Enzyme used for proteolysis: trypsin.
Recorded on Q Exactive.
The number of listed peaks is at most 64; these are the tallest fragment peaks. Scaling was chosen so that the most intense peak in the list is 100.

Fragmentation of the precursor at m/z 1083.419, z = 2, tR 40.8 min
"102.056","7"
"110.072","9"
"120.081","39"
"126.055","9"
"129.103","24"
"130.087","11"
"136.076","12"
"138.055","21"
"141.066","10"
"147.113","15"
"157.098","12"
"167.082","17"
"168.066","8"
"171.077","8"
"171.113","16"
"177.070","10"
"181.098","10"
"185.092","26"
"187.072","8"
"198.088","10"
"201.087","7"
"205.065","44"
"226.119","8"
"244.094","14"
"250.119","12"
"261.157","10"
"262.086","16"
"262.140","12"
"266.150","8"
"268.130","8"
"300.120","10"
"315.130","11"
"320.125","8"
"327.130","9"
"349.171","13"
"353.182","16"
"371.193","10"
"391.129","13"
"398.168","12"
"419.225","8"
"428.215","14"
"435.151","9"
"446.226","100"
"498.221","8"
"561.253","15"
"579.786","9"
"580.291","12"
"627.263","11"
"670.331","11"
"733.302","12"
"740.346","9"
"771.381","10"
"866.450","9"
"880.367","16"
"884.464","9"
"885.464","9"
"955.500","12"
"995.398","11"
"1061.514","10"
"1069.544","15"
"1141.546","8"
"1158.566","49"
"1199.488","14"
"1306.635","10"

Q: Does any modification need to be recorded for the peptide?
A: Yes, the peptide carries oxidation on M1.

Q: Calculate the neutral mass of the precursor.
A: 2164.823 Da, which is the difference m/z − 1.00728 multiplied by 2.

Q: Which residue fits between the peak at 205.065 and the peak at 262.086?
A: The separation is 57.021, consistent with glycine (G) at residue mass 57.021.

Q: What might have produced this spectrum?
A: M[Oxidation]GGEAGDAFDGFDFGDDPSDK (0.99)

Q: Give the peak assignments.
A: Imm-E at 102.056; Imm-F at 120.081; y1-H2O+ at 129.103; y1-NH3+ at 130.087; b2-CH4SO+ at 141.066; y1+ at 147.113; a2+ at 177.070; b3-CH4SO+ at 198.088; b2+ at 205.065; GGE internal at 244.094; b3+ at 262.086; y2+ at 262.140; DPS internal at 300.120; GGEA internal at 315.130; FDG internal at 320.125; b4-CH4SO+ at 327.130; y3+ at 349.171; b4+ at 391.129; b5-CH4SO+ at 398.168; y4-H2O+ at 428.215; DGFD internal at 435.151; y4+ at 446.226; y5+ at 561.253; y7+ at 733.302; y8+ at 880.367; y9+ at 995.398; y11+ at 1199.488

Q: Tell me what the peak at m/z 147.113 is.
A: The peak at m/z 147.113 belongs to y1+, i.e. the last residue (K), charge 1+.

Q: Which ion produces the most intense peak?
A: The peak at m/z 446.226 belongs to y4+, i.e. the last 4 residues (PSDK), charge 1+.

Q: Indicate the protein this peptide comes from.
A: Fibrinogen gamma chain (FGG, F6W2Y1), residues 315 to 335.

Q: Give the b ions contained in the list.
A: b2, b3 and b4.